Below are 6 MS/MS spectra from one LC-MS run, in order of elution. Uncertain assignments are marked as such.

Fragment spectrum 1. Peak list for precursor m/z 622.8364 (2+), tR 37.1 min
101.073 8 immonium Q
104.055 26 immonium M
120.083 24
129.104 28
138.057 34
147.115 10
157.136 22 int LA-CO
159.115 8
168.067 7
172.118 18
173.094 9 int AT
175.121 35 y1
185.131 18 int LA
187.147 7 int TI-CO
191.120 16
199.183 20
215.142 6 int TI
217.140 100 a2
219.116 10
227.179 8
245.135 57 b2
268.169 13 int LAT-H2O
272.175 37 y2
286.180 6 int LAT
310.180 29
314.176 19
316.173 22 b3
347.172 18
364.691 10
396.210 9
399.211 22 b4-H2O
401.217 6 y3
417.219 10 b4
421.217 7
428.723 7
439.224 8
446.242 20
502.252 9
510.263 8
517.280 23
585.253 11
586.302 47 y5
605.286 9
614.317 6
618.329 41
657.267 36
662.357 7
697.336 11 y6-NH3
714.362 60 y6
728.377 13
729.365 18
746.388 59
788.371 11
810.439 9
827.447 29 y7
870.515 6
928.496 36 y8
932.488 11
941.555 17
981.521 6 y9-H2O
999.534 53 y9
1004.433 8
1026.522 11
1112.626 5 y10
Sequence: MLATIQGQEPR with an M+1 precursor
Chance of being right: 0.99
Intensity explained: 51%

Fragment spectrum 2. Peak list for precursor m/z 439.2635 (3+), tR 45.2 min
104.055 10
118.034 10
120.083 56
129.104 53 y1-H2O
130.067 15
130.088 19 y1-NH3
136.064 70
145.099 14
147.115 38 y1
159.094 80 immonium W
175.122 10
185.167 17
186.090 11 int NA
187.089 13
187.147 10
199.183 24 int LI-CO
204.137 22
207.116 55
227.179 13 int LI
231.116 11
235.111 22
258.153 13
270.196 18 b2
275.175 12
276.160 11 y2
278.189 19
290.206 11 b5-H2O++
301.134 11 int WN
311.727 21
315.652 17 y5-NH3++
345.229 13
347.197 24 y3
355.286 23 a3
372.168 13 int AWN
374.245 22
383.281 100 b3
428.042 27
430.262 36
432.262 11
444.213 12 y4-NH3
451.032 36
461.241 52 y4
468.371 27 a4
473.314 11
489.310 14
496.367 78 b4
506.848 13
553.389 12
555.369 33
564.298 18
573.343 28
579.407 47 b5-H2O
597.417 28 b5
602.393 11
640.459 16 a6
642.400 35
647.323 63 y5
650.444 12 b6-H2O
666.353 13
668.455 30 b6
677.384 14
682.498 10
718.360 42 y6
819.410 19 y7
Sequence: RLILTAWNAEK with an M+1 precursor
Chance of being right: 0.99
Intensity explained: 54%

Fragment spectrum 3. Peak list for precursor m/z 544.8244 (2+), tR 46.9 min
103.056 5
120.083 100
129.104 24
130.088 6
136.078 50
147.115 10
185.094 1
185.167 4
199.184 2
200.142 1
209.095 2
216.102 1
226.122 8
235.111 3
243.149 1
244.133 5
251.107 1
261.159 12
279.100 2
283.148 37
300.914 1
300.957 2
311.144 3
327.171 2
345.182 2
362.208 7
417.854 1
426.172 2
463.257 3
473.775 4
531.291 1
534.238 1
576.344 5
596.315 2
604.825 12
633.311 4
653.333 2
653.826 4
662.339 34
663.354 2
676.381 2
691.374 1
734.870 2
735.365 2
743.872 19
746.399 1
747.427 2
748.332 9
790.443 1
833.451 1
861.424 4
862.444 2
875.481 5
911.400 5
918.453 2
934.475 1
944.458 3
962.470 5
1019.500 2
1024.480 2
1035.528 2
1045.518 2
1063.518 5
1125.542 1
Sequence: unknown

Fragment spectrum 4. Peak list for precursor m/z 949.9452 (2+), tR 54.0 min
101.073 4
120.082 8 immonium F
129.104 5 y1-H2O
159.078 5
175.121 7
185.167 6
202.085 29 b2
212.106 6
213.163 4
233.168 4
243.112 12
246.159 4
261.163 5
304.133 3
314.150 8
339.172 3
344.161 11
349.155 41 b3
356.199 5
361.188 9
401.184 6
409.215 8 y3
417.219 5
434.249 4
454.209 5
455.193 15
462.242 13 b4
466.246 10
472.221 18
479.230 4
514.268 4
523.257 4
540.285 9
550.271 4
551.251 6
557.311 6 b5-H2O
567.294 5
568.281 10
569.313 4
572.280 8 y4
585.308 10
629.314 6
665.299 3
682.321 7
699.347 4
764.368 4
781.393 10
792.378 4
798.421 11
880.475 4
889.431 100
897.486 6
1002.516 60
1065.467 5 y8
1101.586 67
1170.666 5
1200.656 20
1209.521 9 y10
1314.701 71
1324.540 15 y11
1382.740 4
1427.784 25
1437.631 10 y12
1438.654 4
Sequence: SNFLIDGSNN[Deamidated]TYYFDK
Chance of being right: 0.50
Also possible: SNFLIDGSN[Deamidated]NTYYFDK (prob. 0.35)

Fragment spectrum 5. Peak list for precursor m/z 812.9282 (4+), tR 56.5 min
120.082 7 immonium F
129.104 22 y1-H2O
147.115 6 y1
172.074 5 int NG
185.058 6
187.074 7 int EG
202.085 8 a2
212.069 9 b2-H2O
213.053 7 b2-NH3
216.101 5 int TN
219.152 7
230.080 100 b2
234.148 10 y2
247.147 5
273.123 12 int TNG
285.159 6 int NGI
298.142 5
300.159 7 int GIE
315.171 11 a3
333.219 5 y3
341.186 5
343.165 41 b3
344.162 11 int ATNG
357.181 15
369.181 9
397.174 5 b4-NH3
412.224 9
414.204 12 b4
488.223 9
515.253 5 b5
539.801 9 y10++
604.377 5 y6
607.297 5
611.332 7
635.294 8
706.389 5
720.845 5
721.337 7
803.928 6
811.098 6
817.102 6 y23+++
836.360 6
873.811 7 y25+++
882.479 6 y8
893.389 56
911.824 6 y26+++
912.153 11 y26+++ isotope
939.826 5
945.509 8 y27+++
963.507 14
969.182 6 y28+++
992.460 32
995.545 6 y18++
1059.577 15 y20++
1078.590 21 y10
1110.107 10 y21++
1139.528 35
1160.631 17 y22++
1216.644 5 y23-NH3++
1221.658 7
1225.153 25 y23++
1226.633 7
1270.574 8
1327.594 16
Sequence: DNLATNGIETTGASHILEGFKPVYDATVVSK with an M+1 precursor
Chance of being right: 0.75
Also possible: DNLATN[Deamidated]GIETTGASHILEGFKPVYDATVVSK (prob. 0.25)

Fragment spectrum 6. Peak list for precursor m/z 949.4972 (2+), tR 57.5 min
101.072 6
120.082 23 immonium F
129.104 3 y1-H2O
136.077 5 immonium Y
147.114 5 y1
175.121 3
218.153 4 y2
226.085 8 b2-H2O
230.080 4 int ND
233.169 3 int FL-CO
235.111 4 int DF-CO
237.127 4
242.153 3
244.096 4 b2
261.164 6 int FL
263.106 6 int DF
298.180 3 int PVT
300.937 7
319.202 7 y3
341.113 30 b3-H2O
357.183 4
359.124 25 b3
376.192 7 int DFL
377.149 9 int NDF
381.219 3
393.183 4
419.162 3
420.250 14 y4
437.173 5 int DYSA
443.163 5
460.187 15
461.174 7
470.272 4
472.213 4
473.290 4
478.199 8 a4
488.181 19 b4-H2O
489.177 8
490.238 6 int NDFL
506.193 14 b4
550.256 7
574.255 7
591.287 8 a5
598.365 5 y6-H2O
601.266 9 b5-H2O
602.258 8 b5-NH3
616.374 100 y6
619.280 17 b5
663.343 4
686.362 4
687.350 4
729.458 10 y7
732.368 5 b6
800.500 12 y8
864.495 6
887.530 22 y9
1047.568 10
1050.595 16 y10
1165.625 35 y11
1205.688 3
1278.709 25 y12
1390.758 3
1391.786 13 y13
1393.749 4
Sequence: ENDFLIDYSAIPVTTAK with an M+1 precursor
Chance of being right: 0.99
Intensity explained: 79%

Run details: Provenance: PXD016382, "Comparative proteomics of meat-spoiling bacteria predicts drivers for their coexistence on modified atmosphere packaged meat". Five meat-spoiling bacteria (Brochothrix thermosphacta and four lactic acid bacteria of the genera Carnobacterium and Leuconostoc) were grown in a meat simulation medium under constant aeration with air, 100% N2, 30% CO2/70% O2 or 30% CO2/70% N2. The study asks how oxygen and carbon dioxide reshape each species' proteome, using label-free quantitative proteomics of exponential-phase cells from triplicate cultures. Conditions of this sample: material: bacterial cells; medium: meat simulation medium; time: exponential growth phase. Proteins were subjected to digestion with trypsin. Setup: Q Exactive HF-X, HCD.